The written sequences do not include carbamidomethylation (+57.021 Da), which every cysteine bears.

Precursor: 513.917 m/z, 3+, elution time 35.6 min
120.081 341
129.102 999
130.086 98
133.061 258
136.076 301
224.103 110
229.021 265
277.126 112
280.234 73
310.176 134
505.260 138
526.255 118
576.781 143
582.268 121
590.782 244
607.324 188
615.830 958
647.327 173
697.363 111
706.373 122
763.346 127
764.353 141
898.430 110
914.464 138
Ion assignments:
- 120.081: imm. F
- 133.061: y1
- 526.255: b8^2
- 576.781: y9^2
- 582.268: b9-NH3^2
- 590.782: b9^2
- 647.327: b10^2
- 914.464: b7
Proposed peptide: KVCEIHFHEINN
Certainty: confident
Elemental formula: C67H102N20O20S | Cleavages seen: 6 of 11 | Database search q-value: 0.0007 | Order not fixed by the main ion series: K1-C3, E4-F7

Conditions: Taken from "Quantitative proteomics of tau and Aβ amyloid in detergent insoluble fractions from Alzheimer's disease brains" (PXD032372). Species of origin: Homo sapiens. Sample conditions: material: frontal cortex; clinical group: Alzheimer's disease. Cleavage enzyme: Lys-N. Peptides were fragmented with HCD and the spectra were recorded on Orbitrap Eclipse.